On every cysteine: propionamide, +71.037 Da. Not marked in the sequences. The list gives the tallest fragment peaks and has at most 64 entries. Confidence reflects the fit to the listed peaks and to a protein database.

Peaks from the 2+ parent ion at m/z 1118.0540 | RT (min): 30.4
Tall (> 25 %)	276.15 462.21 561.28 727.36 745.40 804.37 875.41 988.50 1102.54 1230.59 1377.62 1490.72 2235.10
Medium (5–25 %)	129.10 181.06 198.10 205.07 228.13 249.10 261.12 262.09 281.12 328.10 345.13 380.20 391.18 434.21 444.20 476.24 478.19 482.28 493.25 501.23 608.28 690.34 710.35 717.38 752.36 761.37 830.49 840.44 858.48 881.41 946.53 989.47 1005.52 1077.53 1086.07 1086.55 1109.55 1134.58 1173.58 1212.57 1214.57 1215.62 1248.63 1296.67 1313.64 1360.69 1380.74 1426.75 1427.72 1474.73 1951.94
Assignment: LGINM[Oxidation]TVLM[Oxidation]GANIANEVADEK
Match probability: 0.99
Other possibilities: none close
PTMs: oxidation on M5 and oxidation on M9
Elemental formula: C93H159N25O34S2
Theoretical neutral mass: 2234.0923 Da
Precursor error: +0.5 ppm
Intensity explained: 63%
Measured neutral mass: 2234.093 Da
Order taken from the database: L1-I3, N4-V7, E20-K21
Annotation:
129.10 y1-H2O
262.09 internal NM[Oxidation]
276.15 y2
391.18 y3
462.21 y4
561.28 y5
690.34 y6
745.40 b7
804.37 y7
858.48 b8
875.41 y8
988.50 y9
1005.52 b9
1102.54 y10
1109.55 prec-NH3 2+
1173.58 y11
1212.57 y12-H2O
1230.59 y12
1313.64 y13-CH4SO
1360.69 b13
1377.62 y13
1490.72 y14
1951.94 y18
2235.10 prec

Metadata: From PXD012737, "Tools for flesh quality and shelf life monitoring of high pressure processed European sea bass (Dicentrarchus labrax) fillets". Organism: Dicentrarchus labrax. Experimental condition: run type: pooled QC. Protein digestion was performed with trypsin. The data come from TripleTOF 5600.